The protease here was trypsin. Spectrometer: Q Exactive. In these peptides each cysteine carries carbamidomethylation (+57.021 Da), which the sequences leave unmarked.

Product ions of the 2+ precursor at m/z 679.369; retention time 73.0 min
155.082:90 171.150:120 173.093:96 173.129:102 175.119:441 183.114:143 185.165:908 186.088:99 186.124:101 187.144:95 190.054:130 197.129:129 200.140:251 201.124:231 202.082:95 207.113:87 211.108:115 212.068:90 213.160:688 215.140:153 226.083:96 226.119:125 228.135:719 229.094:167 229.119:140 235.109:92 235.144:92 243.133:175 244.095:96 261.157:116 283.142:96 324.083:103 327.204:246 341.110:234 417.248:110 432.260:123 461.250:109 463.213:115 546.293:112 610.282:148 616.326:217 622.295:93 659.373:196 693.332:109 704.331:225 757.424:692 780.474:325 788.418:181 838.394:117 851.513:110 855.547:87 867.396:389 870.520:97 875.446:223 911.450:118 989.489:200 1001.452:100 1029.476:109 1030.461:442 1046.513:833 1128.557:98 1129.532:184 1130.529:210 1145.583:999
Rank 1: IVVGNSELEIER
Confidence in the match: very high, 99%
Modified residues: none
Molecular formula: C58H100N16O21
Calculated mass: 1356.7249 Da
Intensity explained: 37%
Bond coverage: 9 of 11
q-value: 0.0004
Residues whose order the peaks leave open: I1-V2, I10-E11
Annotation:
y1 +R	175.119
y3 +IE	417.248
y4 +E	546.293
y5 +L	659.373
y6 +E	788.418
y7 +S	875.446
y8 +N	989.489
y9 +G	1046.513
y10 +V	1145.583
b2 +IV	213.160
y9-17	1029.476
y10-17	1128.557
a2	185.165
Probably mixed in: INVYYNEATGGR (2+, m/z 678.83): b2 228.135, b3 327.204, y5 461.250, y7 704.331, y8 867.396, y9 1030.461, y10 1129.532